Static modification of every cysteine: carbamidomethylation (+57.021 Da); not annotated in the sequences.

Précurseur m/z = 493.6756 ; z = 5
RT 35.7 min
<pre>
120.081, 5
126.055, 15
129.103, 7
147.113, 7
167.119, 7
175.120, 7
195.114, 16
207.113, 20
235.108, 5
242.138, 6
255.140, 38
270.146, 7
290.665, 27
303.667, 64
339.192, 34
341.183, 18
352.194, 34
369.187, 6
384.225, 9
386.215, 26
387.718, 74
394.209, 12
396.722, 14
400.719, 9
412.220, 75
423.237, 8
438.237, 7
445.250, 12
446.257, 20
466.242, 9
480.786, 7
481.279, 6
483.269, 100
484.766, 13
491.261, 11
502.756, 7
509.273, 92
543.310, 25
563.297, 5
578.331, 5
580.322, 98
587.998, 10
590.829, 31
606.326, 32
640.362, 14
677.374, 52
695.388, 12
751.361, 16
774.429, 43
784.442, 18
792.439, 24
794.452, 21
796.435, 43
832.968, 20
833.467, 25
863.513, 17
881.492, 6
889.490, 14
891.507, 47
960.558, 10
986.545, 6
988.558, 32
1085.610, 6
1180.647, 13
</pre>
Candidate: APTAAPPPPPPSRPSVAVPPPPPNR
Posterior probability: 98%
Mods: none
Formula: C113H178N32O30
Monoisotopic mass: 2463.3387 Da
Bond coverage: 15 of 24
Source protein: Actin nucleation-promoting factor WASL (WASL, O00401)
Protein's organism: Homo sapiens
Neutral mass: 2463.342 Da
Stretches of unproven order: A1-T3, P11-A17, P23-N24
Identified fragments:
<pre>
120.081, 5 <n/a>
126.055, 15 <n/a>
129.103, 7 <n/a>
147.113, 7 <n/a>
167.119, 7 <PP-CO internal>
175.120, 7 <y1>
195.114, 16 <PP internal>
207.113, 20 <n/a>
235.108, 5 <n/a>
242.138, 6 <y4^2+>
255.140, 38 <n/a>
270.146, 7 <b3>
290.665, 27 <y5^2+>
303.667, 64 <n/a>
339.192, 34 <y6^2+>
341.183, 18 <b4>
352.194, 34 <n/a>
369.187, 6 <y3-NH3>
384.225, 9 <a5>
386.215, 26 <y3>
387.718, 74 <y7^2+>
394.209, 12 <b5-H2O>
396.722, 14 <n/a>
400.719, 9 <n/a>
412.220, 75 <b5>
423.237, 8 <n/a>
438.237, 7 <PTAAP internal>
445.250, 12 <n/a>
446.257, 20 <n/a>
466.242, 9 <y4-NH3>
480.786, 7 <n/a>
481.279, 6 <a6>
483.269, 100 <y4>
484.766, 13 <n/a>
491.261, 11 <b6-H2O>
502.756, 7 <n/a>
509.273, 92 <b6>
543.310, 25 <n/a>
563.297, 5 <y5-NH3>
578.331, 5 <a7>
580.322, 98 <y5>
587.998, 10 <y17^3+>
590.829, 31 <n/a>
606.326, 32 <b7>
640.362, 14 <n/a>
677.374, 52 <y6>
695.388, 12 <n/a>
751.361, 16 <n/a>
774.429, 43 <y7>
784.442, 18 <y15^2+>
792.439, 24 <n/a>
794.452, 21 <n/a>
796.435, 43 <b17^2+>
832.968, 20 <y16^2+>
833.467, 25 <y16^2+ iso1>
863.513, 17 <n/a>
881.492, 6 <y17^2+>
889.490, 14 <n/a>
891.507, 47 <n/a>
960.558, 10 <n/a>
986.545, 6 <n/a>
988.558, 32 <n/a>
1085.610, 6 <n/a>
1180.647, 13 <n/a>
</pre>

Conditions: organism=Homo sapiens. Protease: trypsin. For these spectra the fragmentation method was HCD.